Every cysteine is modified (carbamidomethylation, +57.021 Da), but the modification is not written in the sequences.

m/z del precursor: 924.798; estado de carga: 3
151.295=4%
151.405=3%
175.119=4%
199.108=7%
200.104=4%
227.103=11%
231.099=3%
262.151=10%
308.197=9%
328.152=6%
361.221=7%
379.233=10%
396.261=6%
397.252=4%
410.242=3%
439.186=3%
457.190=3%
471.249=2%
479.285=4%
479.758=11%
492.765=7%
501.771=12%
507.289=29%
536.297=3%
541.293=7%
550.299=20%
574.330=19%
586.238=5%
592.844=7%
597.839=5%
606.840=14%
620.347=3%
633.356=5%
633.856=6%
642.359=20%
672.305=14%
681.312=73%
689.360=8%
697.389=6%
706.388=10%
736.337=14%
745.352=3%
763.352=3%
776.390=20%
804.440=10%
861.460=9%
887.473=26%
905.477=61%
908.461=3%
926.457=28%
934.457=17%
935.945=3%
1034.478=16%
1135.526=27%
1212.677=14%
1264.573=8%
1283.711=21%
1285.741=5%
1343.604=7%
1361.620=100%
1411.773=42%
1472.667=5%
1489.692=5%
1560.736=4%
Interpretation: LQQHPTVTPPLAQPETEESDGGVVSR
Probability correct: 0.99
Elemental formula: C118H190N34O43 | Calculated mass: 2771.3726 Da | Share of listed intensity explained: 85% | Backbone bonds with an ion: 16 of 25 | Protein match: Exocyst complex component 1 (SMAX5B_017614, A0A2U9C3P4) | Species: Scophthalmus maximus | Precursor neutral mass: 2771.372 Da | Order taken from the database: L1-V7, G21-V23
Explained peaks:
y1: 175.119
y2: 262.151
y3: 361.221
y6: 574.330
y7: 689.360
y8: 776.390
y10: 1034.478
y11: 1135.526
y12: 1264.573
y13: 1361.620
y13^2: 681.312
y14: 1489.692
y14^2: 745.352
y15: 1560.736
y18^2: 934.457
b7: 804.440
b8: 905.477
b9^2: 501.771
b10^2: 550.299
b11: 1212.677
b11^2: 606.840
b12: 1283.711
b12^2: 642.359
b13: 1411.773
b13^2: 706.388
y13-H2O: 1343.604
y13-H2O^2: 672.305
y14-NH3: 1472.667
y14-H2O^2: 736.337
b8-H2O: 887.473
b9-H2O^2: 492.765
b10-H2O^2: 541.293
b11-H2O^2: 597.839
b12-H2O^2: 633.356
b13-H2O^2: 697.389
b16-NH3^2: 861.460
internal PT: 199.108
internal AQ: 200.104
internal PE: 227.103
internal ET: 231.099
internal PPL: 308.197
internal PET: 328.152
internal PPLA: 379.233
internal PLAQ: 410.242
internal PETEE: 586.238
b12-H2O^2+i: 633.856

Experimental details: Species of origin: Scophthalmus maximus. Sample conditions: material: liver lipid droplets; time: 48 hours post-injection; treatment: PBS injection (control). The peptides come from proteins digested with trypsin. Recorded with HCD fragmentation (instrument: Q Exactive HF).